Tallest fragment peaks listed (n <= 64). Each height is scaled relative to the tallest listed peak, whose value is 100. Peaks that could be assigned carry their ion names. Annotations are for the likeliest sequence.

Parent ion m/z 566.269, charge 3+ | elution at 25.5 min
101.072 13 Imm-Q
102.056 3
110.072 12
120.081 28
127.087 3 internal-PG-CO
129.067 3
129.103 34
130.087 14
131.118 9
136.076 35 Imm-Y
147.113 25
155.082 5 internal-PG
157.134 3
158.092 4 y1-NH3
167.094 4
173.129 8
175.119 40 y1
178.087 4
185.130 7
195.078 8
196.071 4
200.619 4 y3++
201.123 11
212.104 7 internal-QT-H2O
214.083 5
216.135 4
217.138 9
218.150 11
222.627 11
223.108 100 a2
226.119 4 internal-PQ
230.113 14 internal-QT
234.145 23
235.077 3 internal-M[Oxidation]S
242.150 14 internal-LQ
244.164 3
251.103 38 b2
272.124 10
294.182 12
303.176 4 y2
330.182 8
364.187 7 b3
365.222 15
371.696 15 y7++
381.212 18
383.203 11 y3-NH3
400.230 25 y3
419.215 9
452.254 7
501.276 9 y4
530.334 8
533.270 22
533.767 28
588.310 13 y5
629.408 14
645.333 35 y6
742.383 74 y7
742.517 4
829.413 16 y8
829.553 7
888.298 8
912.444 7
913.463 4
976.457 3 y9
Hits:
1. SYLQTQM[Oxidation]SPGSTPQR: high, 99%
Formula: C70H113N21O26S; Calculated monoisotopic mass: 1695.7886 Da; Intensity explained: 54%; Cleavages seen: 11 of 14; Source protein: Peroxisomal acyl-coenzyme A oxidase 2 (ACOX2, Q99424); Protein's organism: Homo sapiens; Precursor neutral mass: 1695.785 Da; Order not fixed by the main ion series: S1-Y2, Q4-Q6

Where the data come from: Organism: Homo sapiens. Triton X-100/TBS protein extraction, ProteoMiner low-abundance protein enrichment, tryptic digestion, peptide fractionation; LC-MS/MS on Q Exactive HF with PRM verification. The sample: material: liver tissue; method: LC-MS/MS, Q Exactive HF. Cleavage enzyme: trypsin. The spectra were recorded with HCD fragmentation.